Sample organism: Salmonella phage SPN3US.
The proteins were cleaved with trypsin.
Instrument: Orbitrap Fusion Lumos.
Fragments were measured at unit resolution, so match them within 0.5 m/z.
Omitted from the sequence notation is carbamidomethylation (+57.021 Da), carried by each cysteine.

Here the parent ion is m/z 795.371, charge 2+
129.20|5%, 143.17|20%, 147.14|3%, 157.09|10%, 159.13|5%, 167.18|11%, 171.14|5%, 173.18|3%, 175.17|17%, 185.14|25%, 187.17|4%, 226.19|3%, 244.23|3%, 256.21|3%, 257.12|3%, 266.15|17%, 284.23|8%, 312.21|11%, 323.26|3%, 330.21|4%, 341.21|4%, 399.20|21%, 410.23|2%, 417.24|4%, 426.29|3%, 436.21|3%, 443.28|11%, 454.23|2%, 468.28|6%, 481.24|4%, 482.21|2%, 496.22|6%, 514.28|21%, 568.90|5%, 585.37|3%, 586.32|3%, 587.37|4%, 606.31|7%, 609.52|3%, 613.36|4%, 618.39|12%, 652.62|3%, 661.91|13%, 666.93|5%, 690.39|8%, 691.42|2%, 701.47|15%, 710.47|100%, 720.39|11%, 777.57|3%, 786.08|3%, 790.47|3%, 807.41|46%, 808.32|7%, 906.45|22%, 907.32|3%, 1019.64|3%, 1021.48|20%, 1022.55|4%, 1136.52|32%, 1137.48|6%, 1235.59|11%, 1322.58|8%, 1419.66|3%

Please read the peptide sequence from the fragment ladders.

The precursor appears at m/z 795.371 with charge 2+; its neutral mass is 1588.727 Da.

y ladder from the C-terminus, baseline water + proton = 19.018:
y1 175.17: +156.15 = R
y2 312.21: +137.04 = H
y3 443.28: +131.07 = M
y4 606.31: +163.03 = Y
y5 720.39: +114.08 = N
y6 807.41: +87.02 = S
y7 906.45: +99.04 = V
y8 1021.48: +115.03 = D
y9 1136.52: +115.04 = D
y10 1235.59: +99.07 = V
y11 1322.58: +86.99 = S
y12 1419.66: +97.08 = P
Interval from the last y ion to the full peptide (MH+): 170.07 = a mass that would fit A + V, or G + L/I

b-ion series, N-terminus onward, starting at 1.007 (a proton):
b2 171.14: +170.13 = a mass that would fit A + V, or G + L/I
b(n) 454.23: +283.09 = a mass that would fit P + W

That gives <170.13>PSVDDVSNYMHR; these steps do not settle the rest.

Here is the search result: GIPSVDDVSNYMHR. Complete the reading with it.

- GI: calculated 170.106, observed 170.13
Calculated mass 1588.730 Da; observed 1588.727 Da.

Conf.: firm
Peak assignments: 175.17 y1+ +R | 312.21 y2+ +H | 443.28 y3+ +M | 606.31 y4+ +Y | 720.39 y5+ +N | 807.41 y6+ +S | 906.45 y7+ +V | 1021.48 y8+ +D | 1136.52 y9+ +D | 568.90 y9++ | 1235.59 y10+ +V | 618.39 y10++ | 1322.58 y11+ +S | 661.91 y11++ | 1419.66 y12+ +P | 710.47 y12++ | 171.14 b2+ +GI | 454.23 b5+ +PSV | 157.09 y1-H2O+ | 701.47 y12-H2O++ | 436.21 b5-H2O+ | 143.17 a2+ | 808.32 y6+ 13C | 907.32 y7+ 13C | 1022.55 y8+ 13C | 1137.48 y9+ 13C